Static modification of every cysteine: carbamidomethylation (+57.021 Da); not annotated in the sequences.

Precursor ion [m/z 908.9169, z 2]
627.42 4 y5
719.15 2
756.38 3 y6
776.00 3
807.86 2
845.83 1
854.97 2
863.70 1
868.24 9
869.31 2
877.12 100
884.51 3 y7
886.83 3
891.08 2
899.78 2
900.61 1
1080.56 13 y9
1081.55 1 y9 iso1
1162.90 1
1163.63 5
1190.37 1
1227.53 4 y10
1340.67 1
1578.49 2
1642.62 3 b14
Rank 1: TTNCIM[+15.9949]PVKESYSDR, confident
Mods: oxidation on M6; Formula: C74H121N21O28S2; Monoisotopic mass: 1815.8131 Da; Precursor error: +3.4 ppm; Intensity explained: 19%; Backbone bonds with an ion: 6 of 14; Residues whose order the peaks leave open: T1-I5, P7-V8, S11-D14

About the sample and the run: The study's record names Acetobacterium wieringae and Anaerotignum neopropionicum DSM 3847. Sample conditions: strain: Acetobacterium wieringae strain JM + Anaerotignum neopropionicum DSM 3847; material: cell pellet; treatment: carbon monoxide with 20 mM acetate; medium: basal medium with 1 mM formate, 0.1 g/L yeast extract, 20 mM acetate, CO/N2/CO2 (50:30:20) headspace; time: day 15; extract: SDS lysate, in-gel trypsin digest; fraction: gel slice 2. Digestion was done with trypsin. Instrument: LTQ Orbitrap, CID. Fragment m/z values are accurate only to about 0.5.